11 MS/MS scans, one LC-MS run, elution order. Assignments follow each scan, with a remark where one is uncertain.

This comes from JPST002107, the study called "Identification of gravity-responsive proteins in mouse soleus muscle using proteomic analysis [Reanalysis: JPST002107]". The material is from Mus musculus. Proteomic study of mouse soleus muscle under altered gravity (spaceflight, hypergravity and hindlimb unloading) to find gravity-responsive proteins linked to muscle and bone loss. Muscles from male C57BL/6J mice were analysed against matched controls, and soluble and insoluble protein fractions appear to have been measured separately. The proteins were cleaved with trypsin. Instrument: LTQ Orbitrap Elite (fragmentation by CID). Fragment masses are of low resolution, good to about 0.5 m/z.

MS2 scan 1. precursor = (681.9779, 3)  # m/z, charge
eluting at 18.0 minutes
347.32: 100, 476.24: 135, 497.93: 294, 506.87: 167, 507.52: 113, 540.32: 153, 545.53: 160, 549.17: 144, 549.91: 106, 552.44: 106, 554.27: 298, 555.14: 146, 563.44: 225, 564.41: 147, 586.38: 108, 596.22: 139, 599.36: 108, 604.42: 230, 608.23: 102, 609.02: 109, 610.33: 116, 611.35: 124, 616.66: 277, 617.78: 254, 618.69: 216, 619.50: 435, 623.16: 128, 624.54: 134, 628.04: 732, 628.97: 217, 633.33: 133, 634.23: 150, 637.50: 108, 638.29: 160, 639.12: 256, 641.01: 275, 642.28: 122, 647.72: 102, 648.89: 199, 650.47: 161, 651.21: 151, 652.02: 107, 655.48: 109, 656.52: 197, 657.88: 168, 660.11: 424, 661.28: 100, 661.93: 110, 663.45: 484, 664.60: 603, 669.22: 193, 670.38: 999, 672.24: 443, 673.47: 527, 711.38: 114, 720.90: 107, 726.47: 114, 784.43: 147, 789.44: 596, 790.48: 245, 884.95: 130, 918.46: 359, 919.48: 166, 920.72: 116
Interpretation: EESRSHGDNLEGQQEATR selected as M+1
Probability: 0.90
Not ruled out: none
Formula: C79H127N29O35 | Measured neutral mass: 2042.912 Da (M+1 peak)
Annotation:
- y3, 347.32
- y4, 476.24
- b9 2+, 506.87
- b10 2+, 563.44
- y5, 604.42
- b11 2+, 628.04
- b12 2+, 656.52
- b6, 726.47
- b14 2+, 784.43
- y7, 789.44
- y7 isotope, 790.48
- y8, 918.46
- y8 isotope, 919.48

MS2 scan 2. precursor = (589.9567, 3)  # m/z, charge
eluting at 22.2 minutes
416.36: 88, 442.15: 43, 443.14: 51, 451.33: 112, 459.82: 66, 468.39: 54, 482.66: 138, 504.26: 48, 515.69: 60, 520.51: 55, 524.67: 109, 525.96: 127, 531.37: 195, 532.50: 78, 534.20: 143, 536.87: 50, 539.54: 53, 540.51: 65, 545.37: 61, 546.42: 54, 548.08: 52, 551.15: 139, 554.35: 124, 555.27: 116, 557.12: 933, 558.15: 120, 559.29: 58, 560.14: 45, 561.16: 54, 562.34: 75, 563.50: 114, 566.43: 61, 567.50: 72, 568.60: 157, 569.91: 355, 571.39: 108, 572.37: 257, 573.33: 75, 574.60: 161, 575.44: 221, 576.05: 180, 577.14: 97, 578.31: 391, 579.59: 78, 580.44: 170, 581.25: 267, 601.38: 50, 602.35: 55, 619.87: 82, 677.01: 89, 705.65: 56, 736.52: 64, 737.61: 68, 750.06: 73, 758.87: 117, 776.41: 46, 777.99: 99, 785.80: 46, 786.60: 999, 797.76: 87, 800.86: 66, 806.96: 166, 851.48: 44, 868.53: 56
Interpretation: VPPEGPKDTASSAN[+0.9840]GPSR
Probability: 0.95
Not ruled out: none
Formula: C73H118N22O29 | Measured neutral mass: 1766.848 Da
Annotation:
- y4, 416.36
- y5 or b11-H2O 2+, 531.37
- y17 3+, 557.12
- y6, 602.35
- b14 2+, 677.01
- y8, 776.41
- y16 2+, 786.60
- b17 2+, 797.76

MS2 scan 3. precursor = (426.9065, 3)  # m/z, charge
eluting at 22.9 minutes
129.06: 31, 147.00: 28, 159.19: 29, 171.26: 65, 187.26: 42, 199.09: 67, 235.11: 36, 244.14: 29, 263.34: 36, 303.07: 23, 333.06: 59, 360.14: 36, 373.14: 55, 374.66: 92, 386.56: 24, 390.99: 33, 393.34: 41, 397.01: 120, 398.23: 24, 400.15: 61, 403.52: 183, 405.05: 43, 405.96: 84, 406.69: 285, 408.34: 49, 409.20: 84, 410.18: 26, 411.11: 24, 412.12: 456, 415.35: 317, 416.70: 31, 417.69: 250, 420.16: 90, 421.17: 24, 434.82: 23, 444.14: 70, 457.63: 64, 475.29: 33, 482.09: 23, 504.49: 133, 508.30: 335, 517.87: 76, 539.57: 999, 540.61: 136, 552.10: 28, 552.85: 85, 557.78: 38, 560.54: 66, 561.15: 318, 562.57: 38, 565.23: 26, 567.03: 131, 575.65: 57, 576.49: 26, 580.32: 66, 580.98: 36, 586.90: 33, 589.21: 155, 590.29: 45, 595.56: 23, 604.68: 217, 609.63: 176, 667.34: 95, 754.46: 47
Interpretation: ASIKK[+57.0215]GEDFVK
Probability: 0.35
Not ruled out: ASIK[+57.0215]KGEDFVK (confidence 0.25); ASIKKGE[+57.0215]DFVK (confidence 0.10)
These differ only in where the modification sits.
Measured neutral mass: 1277.698 Da
Annotation for the first candidate:
- y1, 147.00
- b2, 159.19
- a3, 244.14
- y9 3+, 374.66
- y3, 393.34
- b4, 400.15
- y10 3+, 403.52
- y8 2+, 504.49
- y4, 508.30
- y9 2+, 561.15
- b10 2+, 567.03
- y10 2+, 604.68

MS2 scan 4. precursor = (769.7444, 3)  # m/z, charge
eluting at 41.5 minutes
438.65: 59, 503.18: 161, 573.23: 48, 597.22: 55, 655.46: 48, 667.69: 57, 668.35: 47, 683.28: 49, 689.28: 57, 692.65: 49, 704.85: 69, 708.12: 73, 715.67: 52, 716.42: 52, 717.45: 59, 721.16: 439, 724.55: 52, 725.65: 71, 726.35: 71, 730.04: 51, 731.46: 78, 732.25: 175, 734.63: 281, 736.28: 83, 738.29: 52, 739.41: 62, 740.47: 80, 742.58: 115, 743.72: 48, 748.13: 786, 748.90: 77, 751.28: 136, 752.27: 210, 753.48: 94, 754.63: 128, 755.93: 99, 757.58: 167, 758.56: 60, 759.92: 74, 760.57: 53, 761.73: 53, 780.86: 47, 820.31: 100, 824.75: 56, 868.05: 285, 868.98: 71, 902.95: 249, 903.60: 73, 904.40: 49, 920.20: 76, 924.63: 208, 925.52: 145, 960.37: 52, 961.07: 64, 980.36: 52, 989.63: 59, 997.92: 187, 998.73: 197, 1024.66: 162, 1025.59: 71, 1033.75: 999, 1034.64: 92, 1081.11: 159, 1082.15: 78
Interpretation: IKAFLSSPEHVNRPIN[+0.9840]GNGKQ
Probability: 0.90
Not ruled out: none
Formula: C101H163N31O31 | Measured neutral mass: 2306.211 Da
Annotation:
- y5, 503.18
- b20 3+, 721.16
- y13 2+ or y20 3+, 732.25
- b13 2+, 740.47
- y16 2+, 868.05
- b16 2+, 902.95
- y17 2+, 924.63
- y18 2+, 997.92
- y19-H2O 2+, 1024.66
- y19 2+, 1033.75
- b20 2+, 1081.11

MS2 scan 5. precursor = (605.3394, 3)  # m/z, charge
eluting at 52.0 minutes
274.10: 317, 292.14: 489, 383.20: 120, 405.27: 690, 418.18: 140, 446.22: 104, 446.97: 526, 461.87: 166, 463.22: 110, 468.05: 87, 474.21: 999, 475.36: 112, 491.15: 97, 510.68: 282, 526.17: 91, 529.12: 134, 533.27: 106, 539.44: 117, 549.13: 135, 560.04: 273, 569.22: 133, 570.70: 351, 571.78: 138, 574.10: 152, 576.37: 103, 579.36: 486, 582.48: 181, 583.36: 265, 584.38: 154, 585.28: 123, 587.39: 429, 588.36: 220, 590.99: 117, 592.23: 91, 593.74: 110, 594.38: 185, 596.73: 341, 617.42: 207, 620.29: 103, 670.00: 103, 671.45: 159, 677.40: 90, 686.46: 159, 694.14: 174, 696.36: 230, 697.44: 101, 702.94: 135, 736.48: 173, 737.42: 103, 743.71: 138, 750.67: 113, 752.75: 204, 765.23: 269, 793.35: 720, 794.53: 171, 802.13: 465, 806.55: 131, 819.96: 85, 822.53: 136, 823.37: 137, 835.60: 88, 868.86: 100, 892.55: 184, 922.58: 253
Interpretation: GLDPARVNVPVIGGH[+57.0215]AGK
Probability: 0.60
Not ruled out: GLDPARVNVPVIGGHAGK[+57.0215] (confidence 0.10)
These differ only in where the modification sits.
Measured neutral mass: 1812.996 Da
Annotation for the first candidate:
- y6 2+, 292.14
- b4, 383.20
- y9 2+, 446.97
- b9 2+, 461.87
- b10 2+ or y15 3+, 510.68
- y5, 526.17
- b11 2+, 560.04
- y6, 583.36
- y7, 696.36
- y7 isotope, 697.44
- y15 2+, 765.23
- y16 2+, 822.53
- b8, 823.37
- y9, 892.55
- b9, 922.58

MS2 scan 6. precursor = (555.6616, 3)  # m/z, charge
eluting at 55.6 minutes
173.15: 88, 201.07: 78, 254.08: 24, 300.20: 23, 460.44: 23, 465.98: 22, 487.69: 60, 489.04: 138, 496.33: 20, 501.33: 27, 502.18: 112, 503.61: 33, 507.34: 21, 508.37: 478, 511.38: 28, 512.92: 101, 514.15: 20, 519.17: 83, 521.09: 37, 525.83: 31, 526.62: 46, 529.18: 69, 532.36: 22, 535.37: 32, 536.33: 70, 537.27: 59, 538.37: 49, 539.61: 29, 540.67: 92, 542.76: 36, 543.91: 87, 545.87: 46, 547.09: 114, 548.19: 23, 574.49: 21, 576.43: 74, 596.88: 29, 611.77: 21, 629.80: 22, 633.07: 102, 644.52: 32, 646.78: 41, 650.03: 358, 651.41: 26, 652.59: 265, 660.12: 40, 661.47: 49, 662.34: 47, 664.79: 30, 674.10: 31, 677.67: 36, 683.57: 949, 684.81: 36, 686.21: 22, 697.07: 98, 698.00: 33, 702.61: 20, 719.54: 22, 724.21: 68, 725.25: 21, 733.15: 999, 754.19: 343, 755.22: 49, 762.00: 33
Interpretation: unidentified
Measured neutral mass: 1663.963 Da

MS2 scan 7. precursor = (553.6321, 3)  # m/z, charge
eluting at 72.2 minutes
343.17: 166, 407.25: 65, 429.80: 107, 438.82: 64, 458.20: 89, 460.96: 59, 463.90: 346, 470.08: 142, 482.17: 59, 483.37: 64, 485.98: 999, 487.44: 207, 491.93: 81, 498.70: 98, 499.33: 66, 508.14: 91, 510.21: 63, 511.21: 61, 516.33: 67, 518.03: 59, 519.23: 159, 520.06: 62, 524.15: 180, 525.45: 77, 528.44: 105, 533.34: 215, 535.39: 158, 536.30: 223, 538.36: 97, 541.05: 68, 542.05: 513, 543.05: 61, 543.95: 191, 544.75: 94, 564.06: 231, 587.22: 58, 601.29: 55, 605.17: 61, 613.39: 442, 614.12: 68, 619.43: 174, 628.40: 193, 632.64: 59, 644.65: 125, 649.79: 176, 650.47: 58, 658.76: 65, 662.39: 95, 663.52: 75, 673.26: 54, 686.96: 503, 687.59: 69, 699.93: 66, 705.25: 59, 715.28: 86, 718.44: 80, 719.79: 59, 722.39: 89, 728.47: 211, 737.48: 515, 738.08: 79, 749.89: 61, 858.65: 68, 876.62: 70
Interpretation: unassigned
Measured neutral mass: 1657.874 Da

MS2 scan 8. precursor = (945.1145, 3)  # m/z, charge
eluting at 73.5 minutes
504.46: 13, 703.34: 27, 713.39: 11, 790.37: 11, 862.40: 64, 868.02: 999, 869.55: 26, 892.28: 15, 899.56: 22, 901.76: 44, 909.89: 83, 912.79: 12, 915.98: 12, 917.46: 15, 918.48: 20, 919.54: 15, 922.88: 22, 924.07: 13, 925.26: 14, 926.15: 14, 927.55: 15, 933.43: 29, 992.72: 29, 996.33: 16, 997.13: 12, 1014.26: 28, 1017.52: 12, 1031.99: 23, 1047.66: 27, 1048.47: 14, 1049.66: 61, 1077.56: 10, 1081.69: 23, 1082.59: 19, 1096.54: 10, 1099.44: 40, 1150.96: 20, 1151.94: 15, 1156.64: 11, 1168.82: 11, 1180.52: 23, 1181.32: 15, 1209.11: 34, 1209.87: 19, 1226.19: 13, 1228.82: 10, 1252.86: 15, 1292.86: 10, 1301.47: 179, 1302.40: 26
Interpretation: MTPSGYTLDQC[+57.0215]IQTGVD[+57.0215]NPGHPFIK
Probability: 0.20
Not ruled out: MTPSGYTLDQC[+57.0215]IQTGVDNPGH[+57.0215]PFIK (confidence 0.15)
These differ only in where the modification sits.
Measured neutral mass: 2832.322 Da
Annotation for the first candidate:
- y23 3+ or b16-H2O 2+, 868.02
- y24 3+, 901.76
- y8, 909.89
- y9, 1081.69
- y9 isotope, 1082.59
- y19 2+, 1099.44
- y21 2+, 1209.11
- y23 2+, 1301.47

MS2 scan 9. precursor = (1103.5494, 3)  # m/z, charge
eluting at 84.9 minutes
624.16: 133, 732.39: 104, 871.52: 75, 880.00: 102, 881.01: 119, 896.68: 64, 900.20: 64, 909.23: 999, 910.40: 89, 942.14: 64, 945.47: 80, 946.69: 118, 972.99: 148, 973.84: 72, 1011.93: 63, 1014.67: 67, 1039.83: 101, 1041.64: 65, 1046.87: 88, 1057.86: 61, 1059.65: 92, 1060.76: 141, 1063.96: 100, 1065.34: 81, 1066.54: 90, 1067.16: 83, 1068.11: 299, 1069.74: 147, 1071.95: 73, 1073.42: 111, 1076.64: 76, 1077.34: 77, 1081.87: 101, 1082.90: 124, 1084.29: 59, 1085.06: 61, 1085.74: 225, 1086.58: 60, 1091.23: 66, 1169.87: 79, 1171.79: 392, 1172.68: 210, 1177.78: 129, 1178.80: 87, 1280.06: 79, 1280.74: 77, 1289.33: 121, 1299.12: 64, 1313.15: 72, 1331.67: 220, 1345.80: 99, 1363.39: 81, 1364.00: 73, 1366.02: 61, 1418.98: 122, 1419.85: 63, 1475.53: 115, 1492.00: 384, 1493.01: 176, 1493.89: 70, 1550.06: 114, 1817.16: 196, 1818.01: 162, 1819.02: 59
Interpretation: AFPSHLENPLASVQ[+0.9840]PGLMSC[+57.0215]PQTLSNTSPVK
Probability: 0.30
Not ruled out: AFPSHLENPLASVQPGLMSC[+57.0215]PQTLSNTSPVK selected as M+1 (confidence 0.30); AFPSHLEN[+0.9840]PLASVQPGLMSC[+57.0215]PQTLSNTSPVK (confidence 0.05); AFPSHLENPLASVQPGLMSC[+57.0215]PQ[+0.9840]TLSNTSPVK (confidence 0.05)
Measured neutral mass: 3307.626 Da
Annotation for the first candidate:
- y7, 732.39
- b17-H2O 2+, 871.52
- b8, 896.68
- y17-H2O 2+, 900.20
- y17 2+, 909.23
- y9, 946.69
- b20-H2O 2+, 1060.76
- y20 2+, 1066.54
- b20 2+, 1069.74
- y11, 1171.79
- y11 isotope, 1172.68
- b11, 1177.78
- b11 isotope, 1178.80
- b24 2+, 1289.33
- y12, 1331.67
- b13-H2O, 1345.80
- b13, 1364.00
- y13, 1418.98
- y13 isotope, 1419.85
- y14, 1550.06
- y17, 1817.16
- y17 isotope, 1818.01

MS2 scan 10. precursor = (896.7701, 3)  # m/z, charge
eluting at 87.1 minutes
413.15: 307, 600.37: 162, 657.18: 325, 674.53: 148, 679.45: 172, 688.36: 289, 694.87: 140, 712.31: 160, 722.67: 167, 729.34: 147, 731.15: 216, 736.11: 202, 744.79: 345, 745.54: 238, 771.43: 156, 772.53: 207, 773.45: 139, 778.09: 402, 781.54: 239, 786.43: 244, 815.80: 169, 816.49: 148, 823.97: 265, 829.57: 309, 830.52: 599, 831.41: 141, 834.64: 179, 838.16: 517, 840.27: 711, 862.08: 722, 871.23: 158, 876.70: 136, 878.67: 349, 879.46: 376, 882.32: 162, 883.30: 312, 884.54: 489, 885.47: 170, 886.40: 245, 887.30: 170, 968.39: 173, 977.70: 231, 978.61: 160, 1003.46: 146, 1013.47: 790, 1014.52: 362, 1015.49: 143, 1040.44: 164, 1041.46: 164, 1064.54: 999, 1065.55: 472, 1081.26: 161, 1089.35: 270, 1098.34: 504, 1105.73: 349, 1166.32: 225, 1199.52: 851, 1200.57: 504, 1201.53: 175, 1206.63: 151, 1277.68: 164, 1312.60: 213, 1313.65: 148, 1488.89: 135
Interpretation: GIWHNYDKTFLIWINEEDHTR selected as M+1
Probability: 0.80
Not ruled out: GIWHN[+0.9840]YDKTFLIWINEEDHTR (confidence 0.05)
Measured neutral mass: 2687.288 Da (M+1 peak)
Annotation for the first candidate:
- y3, 413.15
- y9 2+, 600.37
- y5 or y10 2+, 657.18
- b11-H2O 2+, 679.45
- b11 2+, 688.36
- b12-H2O 2+, 736.11
- b12 2+, 744.79
- b6, 771.43
- y18 3+ or y12-H2O 2+, 778.09
- y6, 786.43
- b13 2+, 838.16
- y7-H2O, 882.32
- y7-NH3, 883.30
- b7, 886.40
- b7 isotope, 887.30
- y8, 1013.47
- y16 2+, 1040.44
- y18 2+, 1166.32
- y9, 1199.52
- y9 isotope, 1200.57
- b19 2+, 1206.63
- y10, 1312.60
- y10 isotope, 1313.65
- b12, 1488.89

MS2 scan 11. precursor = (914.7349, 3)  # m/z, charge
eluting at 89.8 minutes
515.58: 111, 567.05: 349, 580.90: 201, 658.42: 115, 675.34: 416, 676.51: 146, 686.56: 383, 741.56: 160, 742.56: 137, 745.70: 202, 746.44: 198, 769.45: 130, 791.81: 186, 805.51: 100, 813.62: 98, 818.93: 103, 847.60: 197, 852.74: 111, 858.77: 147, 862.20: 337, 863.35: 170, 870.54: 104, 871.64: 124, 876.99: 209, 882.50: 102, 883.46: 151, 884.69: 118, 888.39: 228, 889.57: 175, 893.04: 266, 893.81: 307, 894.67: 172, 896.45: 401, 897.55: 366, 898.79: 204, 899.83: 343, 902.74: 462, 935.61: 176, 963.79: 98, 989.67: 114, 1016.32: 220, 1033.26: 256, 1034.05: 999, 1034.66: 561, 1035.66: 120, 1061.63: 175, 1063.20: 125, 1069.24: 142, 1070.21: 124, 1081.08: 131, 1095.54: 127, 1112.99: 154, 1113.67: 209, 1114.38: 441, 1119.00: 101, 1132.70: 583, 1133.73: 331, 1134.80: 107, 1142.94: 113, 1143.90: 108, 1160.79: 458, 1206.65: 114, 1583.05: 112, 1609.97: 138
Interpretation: LC[+57.0215]QLC[+57.0215]PGC[+57.0215]GC[+57.0215]SSTQPFFGYVGAFK selected as M+1
Probability: 0.75
Not ruled out: LC[+57.0215]QLC[+57.0215]PGC[+57.0215]GC[+57.0215]SSTQ[+0.9840]PFFGYVGAFK (confidence 0.10)
Either deamidation, or the instrument picked a heavier isotope.
Measured neutral mass: 2741.183 Da (M+1 peak)
Annotation for the first candidate:
- y10 2+, 567.05
- b5, 675.34
- b5 isotope, 676.51
- y7 or b13 2+, 741.56
- b14 2+, 805.51
- y8-H2O, 870.54
- y16 2+, 876.99
- y8, 888.39
- y19 2+, 1034.05
- y20 2+, 1114.38
- y10, 1132.70
- y10 isotope, 1133.73
- b20 2+, 1160.79
- b10, 1206.65